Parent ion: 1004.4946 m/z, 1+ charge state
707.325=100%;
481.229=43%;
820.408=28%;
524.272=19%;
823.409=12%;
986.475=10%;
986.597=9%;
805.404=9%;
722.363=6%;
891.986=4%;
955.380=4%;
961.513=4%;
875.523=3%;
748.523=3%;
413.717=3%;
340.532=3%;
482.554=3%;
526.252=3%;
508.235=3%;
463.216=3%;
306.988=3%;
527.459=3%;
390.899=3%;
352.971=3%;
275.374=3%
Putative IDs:
- SPLPEPTTY (very high)
Molecular formula: C46H69N9O16
Theoretical neutral mass: 1003.4862 Da
Mass error: +1.1 ppm
Share of listed intensity explained: 75%
Protein match: Leukosialin (SPN, P16150)
Location: 87-95
Taxon: Homo sapiens
Marked peaks:
707.33 → y6
481.23 → y4
820.41 → y7
524.27 → b5
986.48 → precursor-H2O
805.40 → b8-H2O
526.25 → int PEPTT
463.22 → y4-H2O

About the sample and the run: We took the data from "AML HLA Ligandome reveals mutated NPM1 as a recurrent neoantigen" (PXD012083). Origin (species): Homo sapiens. Sample details: material: peripheral blood mononuclear cells; clinical group: acute myeloid leukemia; extract: HLA-bound peptides (immunoprecipitation). Protease digestion: not performed. These are CID spectra.